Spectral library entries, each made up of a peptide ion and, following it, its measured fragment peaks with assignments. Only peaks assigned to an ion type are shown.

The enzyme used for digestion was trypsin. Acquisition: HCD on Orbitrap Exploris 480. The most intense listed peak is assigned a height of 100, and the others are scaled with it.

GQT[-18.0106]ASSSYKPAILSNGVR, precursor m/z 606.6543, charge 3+
#1 136.075  20 "imm Y"
#2 169.061  11 "b2-17"
#3 175.119  33 "y1"
#4 186.086  10 "b2"
#5 269.124  12 "b3"
#6 323.137  11 "b4-17"
#7 463.773  31 "y9^2"
#8 527.820  9 "y10^2"
#9 532.282  47 "y5"
#10 645.366  53 "y6"
#11 696.386  16 "y13^2"
#12 739.903  24 "y14^2"
#13 775.419  15 "y15^2"
#14 829.486  19 "y8"
#15 926.541  100 "y9"
Assignment confidence: 90%

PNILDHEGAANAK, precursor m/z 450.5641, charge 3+
#1 102.055  21 "imm E"
#2 110.071  100 "imm H"
#3 129.102  65 "y1-18"
#4 130.086  21 "y1-17"
#5 147.112  38 "y1"
#6 200.139  18 "y2-18"
#7 212.102  27 "b2"
#8 218.150  10 "y2"
#9 325.186  10 "b3"
#10 399.200  10 "y8^2"
#11 401.688  29 "b7-17^2"
#12 531.285  73 "y6"
#13 626.819  10 "y12^2"
#14 660.328  18 "y7"
Assignment confidence: 99%

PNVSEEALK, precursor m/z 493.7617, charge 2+
#1 102.055  4 "imm E"
#2 129.102  26 "y1-18"
#3 130.086  20 "y1-17"
#4 147.113  42 "y1"
#5 184.108  19 "a2"
#6 195.076  4 "b2-17"
#7 212.102  100 "b2"
#8 217.082  4 "int(SE)"
#9 260.196  25 "y2"
#10 283.177  4 "a3"
#11 311.171  22 "b3"
#12 331.234  14 "y3"
#13 346.124  4 "int(SEE)"
#14 381.176  5 "b4-17"
#15 417.161  9 "int(SEEA)"
#16 460.275  13 "y4"
#17 485.247  15 "parent-17^2"
#18 589.320  15 "y5"
#19 656.289  6 "b6"
#20 676.353  80 "y6"
#21 710.298  6 "b7-17"
#22 727.324  10 "b7"
#23 775.418  66 "y7"
#24 872.433  15 "y8-17"
#25 889.460  87 "y8"
Assignment confidence: 99%

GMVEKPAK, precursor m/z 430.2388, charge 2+
#1 102.055  11 "imm E"
#2 104.053  5 "imm M"
#3 129.102  91 "y1-18"
#4 130.086  16 "y1-17"
#5 147.113  24 "y1"
#6 161.075  92 "a2"
#7 189.069  62 "b2"
#8 201.123  14 "y2-17"
#9 218.150  6 "y2"
#10 288.139  11 "b3"
#11 297.193  10 "y3-18"
#12 315.203  67 "y3"
#13 336.208  26 "y6^2"
#14 401.730  9 "y7^2"
#15 417.181  4 "b4"
#16 443.298  28 "y4"
#17 554.331  12 "y5-18"
#18 555.317  7 "y5-17"
#19 572.340  62 "y5"
#20 653.393  6 "y6-18"
#21 671.410  100 "y6"
#22 713.371  6 "b7"
Assignment confidence: 99%

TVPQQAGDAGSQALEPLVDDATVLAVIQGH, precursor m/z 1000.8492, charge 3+
#1 156.077  27 "y1"
#2 173.129  35 "a2"
#3 201.122  34 "b2"
#4 213.099  58 "y2"
#5 310.212  42 "int(PLV)"
#6 340.188  100 "int(LEP)"
#7 341.153  36 "y3"
#8 354.176  27 "int(PQQ)"
#9 400.219  45 "int(SQAL)"
#10 454.234  51 "y4"
#11 496.273  37 "y10-17^2"
#12 540.268  38 "int(PLVDD)"
#13 554.297  30 "b5"
#14 597.264  46 "int(PQQAGD)"
#15 624.346  81 "y6"
#16 737.431  92 "y7"
#17 937.552  32 "y9"
#18 1012.460  35 "b11"
#19 1123.620  31 "y11"
#20 1211.559  51 "b13"
#21 1238.636  77 "y12"
#22 1324.668  48 "b14"
#23 1337.700  46 "y13"
#24 1453.701  67 "b15"
Assignment confidence: 99%